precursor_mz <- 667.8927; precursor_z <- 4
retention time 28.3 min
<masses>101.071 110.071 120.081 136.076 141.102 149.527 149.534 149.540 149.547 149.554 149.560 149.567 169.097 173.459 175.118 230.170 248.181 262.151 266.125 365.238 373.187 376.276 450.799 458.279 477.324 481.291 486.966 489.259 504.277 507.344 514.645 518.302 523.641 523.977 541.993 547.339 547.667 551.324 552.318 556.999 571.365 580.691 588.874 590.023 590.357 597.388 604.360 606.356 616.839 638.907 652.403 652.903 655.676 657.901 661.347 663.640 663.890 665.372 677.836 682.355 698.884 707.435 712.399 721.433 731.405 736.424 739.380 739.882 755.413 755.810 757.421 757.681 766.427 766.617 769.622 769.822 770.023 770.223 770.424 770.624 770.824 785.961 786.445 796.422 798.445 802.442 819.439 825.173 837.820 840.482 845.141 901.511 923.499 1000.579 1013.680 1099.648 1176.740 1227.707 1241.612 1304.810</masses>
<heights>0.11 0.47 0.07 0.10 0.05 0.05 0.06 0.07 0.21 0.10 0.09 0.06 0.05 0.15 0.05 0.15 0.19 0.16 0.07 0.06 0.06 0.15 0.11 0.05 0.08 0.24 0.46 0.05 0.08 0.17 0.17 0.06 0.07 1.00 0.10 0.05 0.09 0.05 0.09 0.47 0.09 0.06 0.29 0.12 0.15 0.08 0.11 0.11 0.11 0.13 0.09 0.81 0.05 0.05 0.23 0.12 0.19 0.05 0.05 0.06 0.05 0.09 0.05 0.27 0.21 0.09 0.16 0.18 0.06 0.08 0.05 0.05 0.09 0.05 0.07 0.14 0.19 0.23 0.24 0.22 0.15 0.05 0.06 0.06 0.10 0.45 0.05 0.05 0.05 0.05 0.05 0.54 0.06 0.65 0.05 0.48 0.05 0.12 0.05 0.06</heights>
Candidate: (+229.16)-K(+229.16)ALEIYQHQVVVANILESR (very high)
Calculated monoisotopic mass: 2667.5478 Da
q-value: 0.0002
Protein: Phosphopantothenate--cysteine ligase (PPCS, Q9HAB8)
Residues: 245-263
Species: Homo sapiens
Precursor neutral mass: 2667.542 Da
Stretches of unproven order: K1-E4, N14-I15, L16-E17
Annotation:
175.12	y1
262.15	y2
504.28	y4
731.41	y6
802.44	y7
901.51	y8
1000.58	y9
1099.65	y10
1227.71	y11
450.80	b4(2+)
1013.68	b5
507.34	b5(2+)
1176.74	b6
588.87	b6(2+)
1304.81	b7
652.90	b7(2+)
721.43	b8(2+)
481.29	b8(3+)
523.98	b9(3+)
557.00	b10(3+)
590.02	b11(3+)
373.19	y3-18
819.44	y14-18(2+)
663.64	precursor-17(4+)
266.13	QH internal
101.07	immonium Q
110.07	immonium H
136.08	immonium Y
230.17	intact tag
590.36	b11(3+) isotope
663.89	precursor-17(4+) isotope

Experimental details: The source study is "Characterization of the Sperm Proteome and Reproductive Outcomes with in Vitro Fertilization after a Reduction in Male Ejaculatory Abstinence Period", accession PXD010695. The sample was obtained from Homo sapiens. Experimental condition: material: sperm from semen; clinical group: normal. Digestion protease: trypsin. Peptides were fragmented with HCD and the spectra were recorded on Orbitrap Fusion.